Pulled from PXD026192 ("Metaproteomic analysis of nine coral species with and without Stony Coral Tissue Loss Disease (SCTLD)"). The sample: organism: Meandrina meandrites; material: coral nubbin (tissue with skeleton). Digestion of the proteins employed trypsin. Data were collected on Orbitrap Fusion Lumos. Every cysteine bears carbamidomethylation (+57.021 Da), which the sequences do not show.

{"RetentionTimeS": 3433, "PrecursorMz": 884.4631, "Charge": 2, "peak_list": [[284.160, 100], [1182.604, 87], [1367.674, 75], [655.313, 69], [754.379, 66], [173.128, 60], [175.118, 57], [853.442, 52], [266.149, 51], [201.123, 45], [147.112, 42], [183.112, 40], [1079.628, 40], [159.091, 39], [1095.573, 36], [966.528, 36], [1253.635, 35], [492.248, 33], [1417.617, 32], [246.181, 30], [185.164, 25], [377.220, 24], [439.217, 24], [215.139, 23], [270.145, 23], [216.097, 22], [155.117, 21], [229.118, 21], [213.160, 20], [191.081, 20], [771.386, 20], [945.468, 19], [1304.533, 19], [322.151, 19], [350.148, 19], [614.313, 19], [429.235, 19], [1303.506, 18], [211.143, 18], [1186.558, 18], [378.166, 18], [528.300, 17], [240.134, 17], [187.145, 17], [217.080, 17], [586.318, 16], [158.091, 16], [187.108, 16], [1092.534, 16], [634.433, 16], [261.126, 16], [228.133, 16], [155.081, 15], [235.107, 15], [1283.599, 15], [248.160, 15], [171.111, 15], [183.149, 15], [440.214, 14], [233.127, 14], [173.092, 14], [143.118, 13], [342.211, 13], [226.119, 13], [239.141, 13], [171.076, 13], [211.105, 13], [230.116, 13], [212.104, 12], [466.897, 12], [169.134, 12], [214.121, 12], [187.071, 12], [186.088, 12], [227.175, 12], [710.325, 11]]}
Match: LSTVNASELVVYDMVK
Certainty: high
Molecular formula: C78H130N18O26S | Mass error: -0.4 ppm | Share of listed intensity explained: 50% | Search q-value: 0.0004 | Observed mass: 1766.912 Da
Peak labels:
y1: 147.112
int(NA-CO): 158.091
a2: 173.128
b2-H2O: 183.112
int(LV-CO): 185.164
int(NA): 186.088
b2: 201.123
int(LV): 213.160
int(SE): 217.080
y2: 246.181
b3-H2O: 284.160
y3: 377.220
int(VYD): 378.166
int(SELV): 429.235
y4: 492.248
b6: 586.318
y5: 655.313
y6: 754.379
y7: 853.442
y8: 966.528
y9: 1095.573
y10: 1182.604
y11: 1253.635
y12: 1367.674